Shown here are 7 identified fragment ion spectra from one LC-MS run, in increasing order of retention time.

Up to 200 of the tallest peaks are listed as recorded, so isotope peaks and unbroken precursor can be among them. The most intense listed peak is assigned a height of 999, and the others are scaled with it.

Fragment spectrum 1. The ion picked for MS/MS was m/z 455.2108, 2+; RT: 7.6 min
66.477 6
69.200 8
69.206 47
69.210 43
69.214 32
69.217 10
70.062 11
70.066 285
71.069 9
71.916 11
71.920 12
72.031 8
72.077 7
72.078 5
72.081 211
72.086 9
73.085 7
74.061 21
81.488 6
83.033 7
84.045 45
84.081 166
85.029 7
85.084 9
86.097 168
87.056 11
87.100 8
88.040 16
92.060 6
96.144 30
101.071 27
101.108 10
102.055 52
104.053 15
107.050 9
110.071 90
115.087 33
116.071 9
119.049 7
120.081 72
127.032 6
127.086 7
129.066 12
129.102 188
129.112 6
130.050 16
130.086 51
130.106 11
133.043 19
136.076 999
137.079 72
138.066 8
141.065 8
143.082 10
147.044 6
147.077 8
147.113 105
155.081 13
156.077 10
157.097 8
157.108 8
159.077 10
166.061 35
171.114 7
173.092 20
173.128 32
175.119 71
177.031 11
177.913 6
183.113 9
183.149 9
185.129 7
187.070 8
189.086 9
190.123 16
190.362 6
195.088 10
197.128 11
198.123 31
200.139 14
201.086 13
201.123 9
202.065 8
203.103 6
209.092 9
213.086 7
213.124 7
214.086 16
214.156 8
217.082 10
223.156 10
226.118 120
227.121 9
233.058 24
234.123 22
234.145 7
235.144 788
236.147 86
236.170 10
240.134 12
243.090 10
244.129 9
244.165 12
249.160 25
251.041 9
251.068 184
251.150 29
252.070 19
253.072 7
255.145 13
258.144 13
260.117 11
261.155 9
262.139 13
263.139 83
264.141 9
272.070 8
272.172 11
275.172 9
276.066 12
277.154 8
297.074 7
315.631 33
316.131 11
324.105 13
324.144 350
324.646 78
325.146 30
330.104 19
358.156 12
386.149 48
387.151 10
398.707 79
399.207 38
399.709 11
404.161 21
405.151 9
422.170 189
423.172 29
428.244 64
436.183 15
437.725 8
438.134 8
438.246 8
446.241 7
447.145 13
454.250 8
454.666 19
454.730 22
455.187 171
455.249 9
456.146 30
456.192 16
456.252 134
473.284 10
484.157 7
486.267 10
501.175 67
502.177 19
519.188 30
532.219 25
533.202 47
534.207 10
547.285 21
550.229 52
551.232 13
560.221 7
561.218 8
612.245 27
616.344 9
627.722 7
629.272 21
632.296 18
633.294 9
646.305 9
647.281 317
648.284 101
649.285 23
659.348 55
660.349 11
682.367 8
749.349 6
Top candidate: YVPQC(cam)DK, strong
Share of listed intensity explained: 64%
Identified fragments:
y1: 147.113
y2: 262.139
y3: 422.170
y4: 550.229
y5: 647.281
y5^2: 324.144
b2: 263.139
y1-18: 129.102
y1-17: 130.086
y2-18: 244.129
y3-18: 404.161
y4-18: 532.219
y4-17: 533.202
y5-18: 629.272
y5-17^2: 315.631
a2: 235.144
VP internal: 197.128
PQ-28 internal: 198.123
PQ internal: 226.118
C(cam)D internal: 276.066
PQC(cam) internal: 386.149
PQC(cam)D internal: 501.175
immonium P: 70.066
immonium V: 72.081
immonium Q-17: 84.045
immonium K-17: 84.081
immonium D: 88.040
immonium Q: 101.071
immonium K: 101.108
immonium C(cam): 133.043
immonium Y: 136.076
immonium P 13C: 71.069
immonium V 13C: 73.085
immonium K-17 13C: 85.084
immonium Y 13C: 137.079
PQ internal 13C: 227.121
a2 13C: 236.147
b2 13C: 264.141
y5-17^2 13C: 316.131
y5^2 13C: 324.646
y5^2 13C2: 325.146
PQC(cam) internal 13C: 387.151
y3 13C: 423.172
PQC(cam)D internal 13C: 502.177
y4-17 13C: 534.207
y4 13C: 551.232
y5 13C: 648.284
y5 13C2: 649.285

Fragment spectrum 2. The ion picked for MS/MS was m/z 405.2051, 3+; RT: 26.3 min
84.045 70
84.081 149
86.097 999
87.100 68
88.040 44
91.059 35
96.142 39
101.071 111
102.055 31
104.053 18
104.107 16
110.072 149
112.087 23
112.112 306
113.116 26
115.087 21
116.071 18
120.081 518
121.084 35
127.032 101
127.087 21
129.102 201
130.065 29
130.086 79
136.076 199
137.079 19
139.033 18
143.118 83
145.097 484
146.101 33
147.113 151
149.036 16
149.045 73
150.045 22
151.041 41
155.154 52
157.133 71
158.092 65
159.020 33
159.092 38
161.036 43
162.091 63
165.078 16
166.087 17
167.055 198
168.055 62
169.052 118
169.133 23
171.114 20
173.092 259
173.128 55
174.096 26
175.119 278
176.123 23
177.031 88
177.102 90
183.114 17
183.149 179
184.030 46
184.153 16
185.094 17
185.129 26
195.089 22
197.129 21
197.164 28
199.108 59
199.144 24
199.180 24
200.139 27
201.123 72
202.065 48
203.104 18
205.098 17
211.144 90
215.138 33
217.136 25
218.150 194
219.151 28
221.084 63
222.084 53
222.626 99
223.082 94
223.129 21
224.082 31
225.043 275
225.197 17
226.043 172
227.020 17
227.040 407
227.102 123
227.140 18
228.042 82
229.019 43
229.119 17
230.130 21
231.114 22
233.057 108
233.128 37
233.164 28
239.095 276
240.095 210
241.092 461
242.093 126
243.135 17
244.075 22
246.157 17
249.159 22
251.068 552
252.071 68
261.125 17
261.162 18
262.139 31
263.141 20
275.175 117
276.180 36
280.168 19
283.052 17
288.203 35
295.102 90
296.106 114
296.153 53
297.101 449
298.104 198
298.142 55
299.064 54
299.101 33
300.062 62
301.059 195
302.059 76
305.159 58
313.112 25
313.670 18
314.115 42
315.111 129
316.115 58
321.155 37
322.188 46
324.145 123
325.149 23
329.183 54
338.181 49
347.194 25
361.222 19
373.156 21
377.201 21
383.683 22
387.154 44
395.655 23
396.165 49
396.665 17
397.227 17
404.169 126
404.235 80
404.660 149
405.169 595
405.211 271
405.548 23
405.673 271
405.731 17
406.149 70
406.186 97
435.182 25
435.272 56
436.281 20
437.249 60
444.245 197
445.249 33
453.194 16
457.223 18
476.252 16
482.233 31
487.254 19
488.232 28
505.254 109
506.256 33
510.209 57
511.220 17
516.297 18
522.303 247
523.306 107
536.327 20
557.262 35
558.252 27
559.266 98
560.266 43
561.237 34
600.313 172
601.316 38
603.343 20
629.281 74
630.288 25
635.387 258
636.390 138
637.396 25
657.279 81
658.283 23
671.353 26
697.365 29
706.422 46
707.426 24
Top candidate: HWEGFLPEAK, very strong
Share of listed intensity explained: 22%
Identified fragments:
y1: 147.113
y2: 218.150
y3: 347.194
y4: 444.245
y4^2: 222.626
b2: 324.145
b4: 510.209
b5: 657.279
y1-18: 129.102
y1-17: 130.086
y2-18: 200.139
y2-17: 201.123
y3-18: 329.183
b3-18: 435.182
a2: 296.153
a5: 629.281
PEA internal: 298.142
FLPE internal: 487.254
immonium E-18: 84.045
immonium K-17: 84.081
immonium L/I: 86.097
immonium E: 102.055
immonium H: 110.072
immonium F: 120.081
immonium W: 159.092
immonium L/I 13C: 87.100
immonium F 13C: 121.084
y2 13C: 219.151
y4^2 13C: 223.129
b2 13C: 325.149
y4 13C: 445.249
a5 13C: 630.288
b5 13C: 658.283

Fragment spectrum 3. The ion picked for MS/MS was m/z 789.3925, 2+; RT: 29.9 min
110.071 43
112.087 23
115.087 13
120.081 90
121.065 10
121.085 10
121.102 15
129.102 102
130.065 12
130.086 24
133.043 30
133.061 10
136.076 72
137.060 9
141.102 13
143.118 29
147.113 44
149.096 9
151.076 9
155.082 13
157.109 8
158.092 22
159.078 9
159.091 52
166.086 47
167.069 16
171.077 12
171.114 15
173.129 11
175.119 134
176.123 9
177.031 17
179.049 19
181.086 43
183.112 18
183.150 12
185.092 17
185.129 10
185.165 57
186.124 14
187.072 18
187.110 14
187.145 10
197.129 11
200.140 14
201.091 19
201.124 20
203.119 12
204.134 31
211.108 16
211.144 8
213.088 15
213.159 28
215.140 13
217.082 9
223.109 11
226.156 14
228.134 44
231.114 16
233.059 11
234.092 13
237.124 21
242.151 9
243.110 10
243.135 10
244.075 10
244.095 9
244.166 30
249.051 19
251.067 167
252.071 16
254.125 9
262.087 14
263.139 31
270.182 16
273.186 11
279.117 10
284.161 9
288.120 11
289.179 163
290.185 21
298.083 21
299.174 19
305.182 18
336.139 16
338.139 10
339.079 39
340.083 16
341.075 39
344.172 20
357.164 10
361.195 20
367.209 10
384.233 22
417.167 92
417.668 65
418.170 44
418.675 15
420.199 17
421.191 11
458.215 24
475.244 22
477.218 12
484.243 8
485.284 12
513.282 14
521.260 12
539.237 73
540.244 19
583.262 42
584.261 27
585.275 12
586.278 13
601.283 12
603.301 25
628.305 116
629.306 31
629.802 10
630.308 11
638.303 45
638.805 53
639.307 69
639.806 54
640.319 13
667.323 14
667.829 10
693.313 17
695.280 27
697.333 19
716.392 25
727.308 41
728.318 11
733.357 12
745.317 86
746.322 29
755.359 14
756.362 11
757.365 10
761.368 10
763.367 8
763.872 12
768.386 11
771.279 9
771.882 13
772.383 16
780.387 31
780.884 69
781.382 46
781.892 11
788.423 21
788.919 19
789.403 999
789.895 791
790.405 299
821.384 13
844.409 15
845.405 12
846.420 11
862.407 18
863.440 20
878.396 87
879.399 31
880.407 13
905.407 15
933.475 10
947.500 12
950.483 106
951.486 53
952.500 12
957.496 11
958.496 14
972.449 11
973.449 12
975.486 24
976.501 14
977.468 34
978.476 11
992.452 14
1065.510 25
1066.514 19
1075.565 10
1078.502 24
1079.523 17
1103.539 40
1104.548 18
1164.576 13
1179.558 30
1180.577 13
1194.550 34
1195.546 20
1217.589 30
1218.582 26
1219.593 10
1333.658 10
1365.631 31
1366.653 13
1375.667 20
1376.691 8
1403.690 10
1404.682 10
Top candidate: LNREDSFLQNWR, very strong
Share of listed intensity explained: 21%
Identified fragments:
y1: 175.119
y2: 361.195
y3: 475.244
y4: 603.301
y5: 716.392
y6: 863.440
y7: 950.483
y8: 1065.510
y9: 1194.550
b2: 228.134
b3: 384.233
b4: 513.282
b5: 628.305
b7: 862.407
b8: 975.486
b9: 1103.539
b10: 1217.589
b11: 1403.690
y1-18: 157.109
y1-17: 158.092
y2-17: 344.172
y3-17: 458.215
y4-17: 586.278
y6-17: 846.420
y10-17^2: 667.323
b2-17: 211.108
b3-17: 367.209
b6-18: 697.333
a2: 200.140
a4: 485.284
a8: 947.500
a11: 1375.667
precursor-18^2: 780.387
precursor-17^2: 780.884
immonium R-17: 112.087
immonium F: 120.081
immonium W: 159.091
immonium F 13C: 121.085
y1 13C: 176.123
b5 13C: 629.306
b5 13C2: 630.308
y10-17^2 13C: 667.829
precursor-17^2 13C: 781.382
y7 13C: 951.486
y8 13C: 1066.514
b9 13C: 1104.548
y9 13C: 1195.546
b10 13C: 1218.582
b10 13C2: 1219.593
b11 13C: 1404.682

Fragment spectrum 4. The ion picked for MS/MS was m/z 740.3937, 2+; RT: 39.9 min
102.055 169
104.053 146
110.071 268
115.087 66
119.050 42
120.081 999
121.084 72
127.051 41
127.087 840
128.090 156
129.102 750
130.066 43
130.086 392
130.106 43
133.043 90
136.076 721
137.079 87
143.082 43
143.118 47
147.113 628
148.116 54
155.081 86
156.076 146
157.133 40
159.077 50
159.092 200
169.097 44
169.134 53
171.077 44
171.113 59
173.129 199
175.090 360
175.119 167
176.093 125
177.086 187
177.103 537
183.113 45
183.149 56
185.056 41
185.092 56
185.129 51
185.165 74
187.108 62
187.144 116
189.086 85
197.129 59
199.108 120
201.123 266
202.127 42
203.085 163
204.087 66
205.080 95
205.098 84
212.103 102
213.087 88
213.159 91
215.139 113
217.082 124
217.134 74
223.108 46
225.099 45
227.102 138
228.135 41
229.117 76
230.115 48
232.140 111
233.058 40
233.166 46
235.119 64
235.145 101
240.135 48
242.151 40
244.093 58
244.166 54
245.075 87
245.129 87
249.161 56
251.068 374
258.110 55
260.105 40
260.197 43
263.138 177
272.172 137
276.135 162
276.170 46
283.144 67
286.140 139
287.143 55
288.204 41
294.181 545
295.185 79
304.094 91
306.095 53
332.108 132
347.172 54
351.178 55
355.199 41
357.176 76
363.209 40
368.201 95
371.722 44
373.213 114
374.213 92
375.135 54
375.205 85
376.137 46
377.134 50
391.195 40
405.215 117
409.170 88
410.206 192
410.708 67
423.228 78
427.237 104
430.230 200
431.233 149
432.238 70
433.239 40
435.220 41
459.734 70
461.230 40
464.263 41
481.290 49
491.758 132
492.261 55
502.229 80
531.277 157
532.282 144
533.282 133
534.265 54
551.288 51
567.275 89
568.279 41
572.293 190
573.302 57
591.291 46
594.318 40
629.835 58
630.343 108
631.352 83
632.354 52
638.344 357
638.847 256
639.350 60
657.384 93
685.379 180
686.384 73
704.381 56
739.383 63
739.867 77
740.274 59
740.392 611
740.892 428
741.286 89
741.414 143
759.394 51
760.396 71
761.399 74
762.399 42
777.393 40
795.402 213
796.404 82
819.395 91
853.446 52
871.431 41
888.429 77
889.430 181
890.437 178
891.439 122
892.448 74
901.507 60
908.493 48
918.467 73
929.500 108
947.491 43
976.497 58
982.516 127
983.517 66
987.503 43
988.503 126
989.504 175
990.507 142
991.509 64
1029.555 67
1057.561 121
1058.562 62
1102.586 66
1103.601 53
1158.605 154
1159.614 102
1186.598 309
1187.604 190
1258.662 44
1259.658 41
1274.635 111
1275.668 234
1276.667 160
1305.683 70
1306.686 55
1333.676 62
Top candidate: GFPNRIPFQEFK, very strong
Share of listed intensity explained: 37%
Identified fragments:
y1: 147.113
y2: 294.181
y3: 423.228
y4: 551.288
y6: 795.402
y7: 908.493
y10^2: 638.344
b2: 205.098
b5: 572.293
b6: 685.379
b8: 929.500
b9: 1057.561
b10: 1186.598
b11: 1333.676
y1-18: 129.102
y1-17: 130.086
y2-18: 276.170
y3-18: 405.215
y6-18: 777.393
y10-17: 1258.662
y10-17^2: 629.835
a2: 177.103
a6: 657.384
a8: 901.507
a9: 1029.555
a10: 1158.605
precursor^2: 740.392
PNR internal: 368.201
PNRI internal: 481.290
PFQE internal: 502.229
immonium E: 102.055
immonium F: 120.081
immonium F 13C: 121.084
y1-18 13C: 130.106
y1 13C: 148.116
y2 13C: 295.185
y10^2 13C: 638.847
y10^2 13C2: 639.350
b6 13C: 686.384
precursor^2 13C: 740.892
y6 13C: 796.404
b9 13C: 1058.562
a10 13C: 1159.614
b10 13C: 1187.604
y10-17 13C: 1259.658

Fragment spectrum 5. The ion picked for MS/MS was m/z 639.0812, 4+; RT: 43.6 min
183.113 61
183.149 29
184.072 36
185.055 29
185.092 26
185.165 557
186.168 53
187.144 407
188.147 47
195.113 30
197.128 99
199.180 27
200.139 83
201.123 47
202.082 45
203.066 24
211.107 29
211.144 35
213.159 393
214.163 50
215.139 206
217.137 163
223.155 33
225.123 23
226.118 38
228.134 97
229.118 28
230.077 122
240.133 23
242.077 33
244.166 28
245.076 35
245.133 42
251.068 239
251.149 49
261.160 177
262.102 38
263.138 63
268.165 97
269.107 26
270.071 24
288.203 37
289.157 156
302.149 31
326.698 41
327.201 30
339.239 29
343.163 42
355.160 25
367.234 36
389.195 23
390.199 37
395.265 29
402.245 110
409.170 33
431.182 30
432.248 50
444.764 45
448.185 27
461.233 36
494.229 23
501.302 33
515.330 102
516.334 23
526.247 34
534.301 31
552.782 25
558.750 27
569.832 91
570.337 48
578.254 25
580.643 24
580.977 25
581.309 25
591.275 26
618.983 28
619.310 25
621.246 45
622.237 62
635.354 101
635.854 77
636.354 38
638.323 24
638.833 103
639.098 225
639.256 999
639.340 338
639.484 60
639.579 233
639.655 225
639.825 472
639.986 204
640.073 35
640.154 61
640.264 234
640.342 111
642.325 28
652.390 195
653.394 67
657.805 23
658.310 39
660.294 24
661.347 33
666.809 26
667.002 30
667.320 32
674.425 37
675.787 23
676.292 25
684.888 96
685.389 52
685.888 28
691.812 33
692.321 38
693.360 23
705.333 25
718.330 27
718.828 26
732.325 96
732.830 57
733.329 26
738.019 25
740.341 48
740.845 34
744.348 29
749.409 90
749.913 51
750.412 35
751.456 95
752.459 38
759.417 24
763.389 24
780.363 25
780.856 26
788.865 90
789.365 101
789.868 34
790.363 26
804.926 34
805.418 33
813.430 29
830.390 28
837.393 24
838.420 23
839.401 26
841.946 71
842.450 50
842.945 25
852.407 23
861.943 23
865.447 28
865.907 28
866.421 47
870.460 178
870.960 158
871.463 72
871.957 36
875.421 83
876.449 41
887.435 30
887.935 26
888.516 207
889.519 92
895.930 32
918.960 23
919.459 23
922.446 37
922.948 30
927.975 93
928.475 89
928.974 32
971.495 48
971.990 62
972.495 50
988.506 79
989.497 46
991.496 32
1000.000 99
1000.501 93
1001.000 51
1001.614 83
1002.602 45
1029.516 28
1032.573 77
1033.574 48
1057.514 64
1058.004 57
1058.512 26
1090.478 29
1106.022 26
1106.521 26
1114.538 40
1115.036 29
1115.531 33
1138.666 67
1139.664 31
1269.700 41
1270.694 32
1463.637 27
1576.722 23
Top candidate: IVINDGADGGQEVM(ox)HIHVHLLGGR, very strong
Share of listed intensity explained: 27%
Identified fragments:
y3: 289.157
y4: 402.245
y5: 515.330
y6: 652.390
y6^2: 326.698
y7: 751.456
y8: 888.516
y8^2: 444.764
y9: 1001.614
y9^2: 501.302
y10: 1138.666
y10^2: 569.832
y18^2: 971.495
y19^2: 1000.000
y19^3: 667.002
y20^2: 1057.514
y21^2: 1114.538
b2: 213.159
y6-17: 635.354
y19-17^2: 991.496
y21-17^2: 1106.022
a2: 185.165
LGG internal: 228.134
DGG internal: 230.077
VIN internal: 327.201
IND internal: 343.163
a2 13C: 186.168
b2 13C: 214.163
y5 13C: 516.334
y10^2 13C: 570.337
y6-17 13C: 636.354
y6 13C: 653.394
y7 13C: 752.459
y8 13C: 889.519
y18^2 13C: 971.990
y18^2 13C2: 972.495
y19^2 13C: 1000.501
y19^2 13C2: 1001.000
y21-17^2 13C: 1106.521
y21^2 13C: 1115.036
y21^2 13C2: 1115.531
y10 13C: 1139.664

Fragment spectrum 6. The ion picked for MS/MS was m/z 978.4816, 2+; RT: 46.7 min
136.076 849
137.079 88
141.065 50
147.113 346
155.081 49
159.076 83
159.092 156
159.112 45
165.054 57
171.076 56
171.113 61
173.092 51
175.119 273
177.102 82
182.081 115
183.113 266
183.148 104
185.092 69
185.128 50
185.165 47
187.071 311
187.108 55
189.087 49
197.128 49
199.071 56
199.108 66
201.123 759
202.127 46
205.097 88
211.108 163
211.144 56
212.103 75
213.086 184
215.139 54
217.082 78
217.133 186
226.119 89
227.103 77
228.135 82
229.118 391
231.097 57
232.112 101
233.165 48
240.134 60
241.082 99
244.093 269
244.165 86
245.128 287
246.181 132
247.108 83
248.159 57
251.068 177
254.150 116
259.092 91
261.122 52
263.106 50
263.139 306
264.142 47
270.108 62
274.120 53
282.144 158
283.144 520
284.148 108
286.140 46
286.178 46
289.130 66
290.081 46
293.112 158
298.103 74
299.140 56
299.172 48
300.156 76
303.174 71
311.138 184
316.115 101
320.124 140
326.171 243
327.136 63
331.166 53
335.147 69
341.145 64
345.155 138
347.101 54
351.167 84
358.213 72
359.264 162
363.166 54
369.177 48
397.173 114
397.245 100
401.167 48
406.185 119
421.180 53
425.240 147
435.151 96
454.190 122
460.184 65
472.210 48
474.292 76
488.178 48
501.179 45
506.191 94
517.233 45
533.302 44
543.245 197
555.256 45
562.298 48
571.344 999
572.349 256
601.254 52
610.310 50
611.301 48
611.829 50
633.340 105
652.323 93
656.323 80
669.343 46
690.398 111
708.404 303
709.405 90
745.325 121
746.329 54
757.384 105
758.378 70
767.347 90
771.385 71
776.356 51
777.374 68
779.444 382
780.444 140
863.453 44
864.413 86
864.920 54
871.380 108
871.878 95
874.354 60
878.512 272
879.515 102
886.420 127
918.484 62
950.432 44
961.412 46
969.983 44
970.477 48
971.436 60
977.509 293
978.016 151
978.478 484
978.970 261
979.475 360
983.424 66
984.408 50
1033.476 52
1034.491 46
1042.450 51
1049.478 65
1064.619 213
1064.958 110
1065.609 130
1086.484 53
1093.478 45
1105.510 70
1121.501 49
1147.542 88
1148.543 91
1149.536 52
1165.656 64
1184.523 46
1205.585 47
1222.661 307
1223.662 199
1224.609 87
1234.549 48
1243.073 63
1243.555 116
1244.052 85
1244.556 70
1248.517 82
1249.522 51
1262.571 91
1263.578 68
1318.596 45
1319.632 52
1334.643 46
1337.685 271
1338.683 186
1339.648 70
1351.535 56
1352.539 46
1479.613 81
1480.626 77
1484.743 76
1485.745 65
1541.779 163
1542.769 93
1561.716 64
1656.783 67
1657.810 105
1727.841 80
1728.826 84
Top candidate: EVADGFDGTWVAHPDLVK, very strong
Share of listed intensity explained: 39%
Identified fragments:
y1: 147.113
y2: 246.181
y3: 359.264
y4: 474.292
y5: 571.344
y6: 708.404
y7: 779.444
y8: 878.512
y11: 1222.661
y11^2: 611.829
y12: 1337.685
y12^2: 669.343
y13: 1484.743
y14: 1541.779
y14^2: 771.385
y15: 1656.783
y16: 1727.841
y16^2: 864.413
b2: 229.118
b3: 300.156
b5: 472.210
y6-18: 690.398
b2-18: 211.108
b3-18: 282.144
b4-18: 397.173
b5-18: 454.190
b6-18: 601.254
b9-18: 874.354
a2: 201.123
precursor^2: 978.478
ADG internal: 244.093
VAD internal: 286.140
DGF internal: 320.124
PDL internal: 326.171
GTW internal: 345.155
AHPD internal: 421.180
PDLV internal: 425.240
DGFD internal: 435.151
DGTW internal: 460.184
immonium W: 159.092
a2 13C: 202.127
y5 13C: 572.349
y6 13C: 709.405
y7 13C: 780.444
y16^2 13C: 864.920
y8 13C: 879.515
y11 13C: 1223.662
y12 13C: 1338.683
y13 13C: 1485.745
y14 13C: 1542.769

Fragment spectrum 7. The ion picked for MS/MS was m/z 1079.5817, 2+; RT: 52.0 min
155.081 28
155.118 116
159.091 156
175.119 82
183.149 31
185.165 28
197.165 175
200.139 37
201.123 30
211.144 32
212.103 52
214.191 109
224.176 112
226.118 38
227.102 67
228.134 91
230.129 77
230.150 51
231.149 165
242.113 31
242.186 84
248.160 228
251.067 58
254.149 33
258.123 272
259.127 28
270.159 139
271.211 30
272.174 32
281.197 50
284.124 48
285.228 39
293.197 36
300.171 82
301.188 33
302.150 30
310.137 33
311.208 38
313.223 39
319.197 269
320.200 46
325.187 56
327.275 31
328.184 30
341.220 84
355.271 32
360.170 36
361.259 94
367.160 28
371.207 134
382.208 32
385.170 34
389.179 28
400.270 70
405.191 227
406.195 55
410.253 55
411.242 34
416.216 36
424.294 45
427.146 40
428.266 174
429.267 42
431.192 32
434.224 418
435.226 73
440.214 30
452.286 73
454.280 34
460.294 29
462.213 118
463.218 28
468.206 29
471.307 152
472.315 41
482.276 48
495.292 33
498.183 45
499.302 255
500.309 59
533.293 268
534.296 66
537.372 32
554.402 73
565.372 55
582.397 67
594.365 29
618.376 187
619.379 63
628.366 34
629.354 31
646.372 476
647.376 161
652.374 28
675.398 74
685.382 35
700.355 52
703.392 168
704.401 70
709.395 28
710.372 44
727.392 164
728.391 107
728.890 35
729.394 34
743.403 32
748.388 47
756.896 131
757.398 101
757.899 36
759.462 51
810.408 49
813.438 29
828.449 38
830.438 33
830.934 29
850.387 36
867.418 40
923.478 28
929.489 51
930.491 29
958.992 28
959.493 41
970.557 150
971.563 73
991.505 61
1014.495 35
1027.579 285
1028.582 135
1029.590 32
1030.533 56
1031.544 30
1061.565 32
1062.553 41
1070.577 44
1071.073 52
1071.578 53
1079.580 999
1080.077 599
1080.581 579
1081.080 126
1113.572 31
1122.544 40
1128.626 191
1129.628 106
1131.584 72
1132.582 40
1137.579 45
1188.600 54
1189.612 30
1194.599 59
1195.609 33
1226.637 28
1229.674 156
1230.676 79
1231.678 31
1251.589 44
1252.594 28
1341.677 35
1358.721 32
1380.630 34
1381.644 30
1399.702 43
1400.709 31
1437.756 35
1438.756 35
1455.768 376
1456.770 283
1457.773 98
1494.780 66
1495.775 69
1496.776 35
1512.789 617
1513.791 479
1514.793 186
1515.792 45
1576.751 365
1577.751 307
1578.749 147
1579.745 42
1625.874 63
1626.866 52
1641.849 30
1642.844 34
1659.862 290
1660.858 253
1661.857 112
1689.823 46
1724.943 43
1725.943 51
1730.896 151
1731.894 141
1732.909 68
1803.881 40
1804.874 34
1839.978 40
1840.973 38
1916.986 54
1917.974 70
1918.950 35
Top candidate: KILNLPVEEMYTPPMNIR, strong
Share of listed intensity explained: 28%
Identified fragments:
y1: 175.119
y4: 533.293
y6: 727.392
y7: 828.449
y8: 991.505
y9: 1122.544
y10: 1251.589
y11: 1380.630
y13: 1576.751
y14: 1689.823
y15: 1803.881
y16^2: 958.992
b2: 242.186
b3: 355.271
b5: 582.397
b14: 1625.874
b14^2: 813.438
y6-17: 710.372
b2-18: 224.176
b4-17: 452.286
b5-17: 565.372
a2: 214.191
a3: 327.275
a5: 554.402
precursor-18^2: 1070.577
precursor^2: 1079.580
y4 13C: 534.296
y6 13C: 728.391
y6 13C2: 729.394
y16^2 13C: 959.493
precursor-18^2 13C: 1071.073
precursor-18^2 13C2: 1071.578
precursor^2 13C: 1080.077
precursor^2 13C2: 1080.581
precursor^2 13C3: 1081.080
y10 13C: 1252.594
y11 13C: 1381.644
y13 13C: 1577.751
y13 13C2: 1578.749
y13 13C3: 1579.745
b14 13C: 1626.866
y15 13C: 1804.874

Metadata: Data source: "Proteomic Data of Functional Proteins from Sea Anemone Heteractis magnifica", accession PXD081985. Proteins of the sea anemone Heteractis magnifica tentacle and column were profiled by integrating transcriptome and shotgun proteomics to catalogue venom and functional protein families. This deposit holds tissue proteome runs; the tissues were compared descriptively. Recorded for this sample: organism: Heteractis magnifica; material: tentacle tissue. The proteins had been digested by trypsin. Instrument = Q Exactive; fragmentation = HCD.